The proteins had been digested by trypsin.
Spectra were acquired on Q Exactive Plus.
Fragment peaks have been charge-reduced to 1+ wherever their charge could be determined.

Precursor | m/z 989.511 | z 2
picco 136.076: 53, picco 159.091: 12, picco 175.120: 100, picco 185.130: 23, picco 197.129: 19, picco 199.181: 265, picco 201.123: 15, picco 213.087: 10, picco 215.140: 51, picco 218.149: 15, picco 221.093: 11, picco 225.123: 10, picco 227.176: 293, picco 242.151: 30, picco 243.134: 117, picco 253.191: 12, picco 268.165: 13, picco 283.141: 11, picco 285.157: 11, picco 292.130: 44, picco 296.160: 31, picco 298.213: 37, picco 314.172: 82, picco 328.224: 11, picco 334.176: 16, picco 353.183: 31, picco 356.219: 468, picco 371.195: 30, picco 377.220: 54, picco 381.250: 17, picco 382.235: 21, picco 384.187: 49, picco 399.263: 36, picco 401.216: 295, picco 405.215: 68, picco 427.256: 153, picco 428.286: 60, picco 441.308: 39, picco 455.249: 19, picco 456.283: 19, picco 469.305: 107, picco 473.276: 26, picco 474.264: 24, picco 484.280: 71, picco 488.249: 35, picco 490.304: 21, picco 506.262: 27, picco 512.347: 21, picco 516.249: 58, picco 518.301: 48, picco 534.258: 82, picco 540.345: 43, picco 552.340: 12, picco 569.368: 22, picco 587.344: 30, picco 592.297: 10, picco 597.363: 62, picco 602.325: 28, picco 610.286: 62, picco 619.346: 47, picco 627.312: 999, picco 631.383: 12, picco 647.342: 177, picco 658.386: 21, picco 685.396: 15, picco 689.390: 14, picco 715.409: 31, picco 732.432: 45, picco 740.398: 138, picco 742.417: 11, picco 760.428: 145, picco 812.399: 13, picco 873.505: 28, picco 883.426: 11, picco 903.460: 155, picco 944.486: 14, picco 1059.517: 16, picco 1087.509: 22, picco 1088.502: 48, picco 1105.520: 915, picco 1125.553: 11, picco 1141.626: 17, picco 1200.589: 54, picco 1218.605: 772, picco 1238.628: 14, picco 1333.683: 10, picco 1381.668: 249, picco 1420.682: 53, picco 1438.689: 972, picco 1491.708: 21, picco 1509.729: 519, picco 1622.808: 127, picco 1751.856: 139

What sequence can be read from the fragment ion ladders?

Converting the precursor at m/z 989.511 (2+) to neutral mass gives 1977.007 Da.

The y ladder begins at 19.018 (water plus a proton) and is read from the C-terminus:
y1 175.120: +156.102 = R
y3 401.216: +226.096 = a mass that would fit E + P
y5 627.312: +226.096 = a mass that would fit E + P
y6 740.398: +113.086 = L/I
y7 903.460: +163.062 = Y
y9 1105.520: +202.060 = a mass that would fit A + M, or D + S
y10 1218.605: +113.085 = L/I
y11 1381.668: +163.063 = Y
y12 1438.689: +57.021 = G
y13 1509.729: +71.040 = A
y14 1622.808: +113.079 = L/I
y15 1751.856: +129.048 = E
MH+ - last y ion: 226.16 = perhaps L/I + L/I

b ladder, starting at 1.007 for a proton, read from the N-terminus:
b2 227.176: +226.169 = perhaps L/I + L/I
b3 356.219: +129.043 = E
b4 469.305: +113.086 = L/I
b5 540.345: +71.040 = A
b6 597.363: +57.018 = G
b7 760.428: +163.065 = Y
b8 873.505: +113.077 = L/I
b? 1238.628: +365.123 = a stretch of undetermined residues

From these steps alone: (226.169 Da)ELAGYL(202.060 Da)YL(226.096 Da)(226.096 Da)R. L = Leu or Ile.

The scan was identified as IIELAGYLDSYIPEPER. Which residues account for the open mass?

226.169 = II (calculated 226.168)
202.060 = DS (calculated 202.059)
226.096 = PE (calculated 226.095)
226.096 = PE (calculated 226.095)
Whole peptide: calculated 1977.010 Da, measured 1977.007.

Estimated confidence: firm
Labelled peaks: 136.08 immonium Y; 175.12 y1; 185.13 internal-LA; 199.18 a2; 215.14 internal-IE-CO; 221.09 internal-GY; 225.12 internal-IE-H2O; 227.18 b2; 242.15 internal-LAG; 243.13 internal-IE; 292.13 internal-AGY; 296.16 internal-ELA-H2O; 314.17 internal-ELA; 328.22 a3; 334.18 internal-GYL; 356.22 b3; 371.20 internal-ELAG; 384.19 y3-NH3; 401.22 y3; 405.22 internal-LAGY; 427.26 internal-IELA; 441.31 a4; 469.31 b4; 512.35 a5; 540.35 b5; 569.37 a6; 597.36 b6; 610.29 y5-NH3; 627.31 y5; 732.43 a7; 740.40 y6; 742.42 b7-H2O; 760.43 b7; 873.51 b8; 903.46 y7; 1087.51 y9-H2O; 1088.50 y9-NH3; 1105.52 y9; 1200.59 y10-H2O; 1218.61 y10; 1238.63 b11; 1381.67 y11; 1420.68 y12-H2O; 1438.69 y12; 1491.71 y13-H2O; 1509.73 y13; 1622.81 y14; 1751.86 y15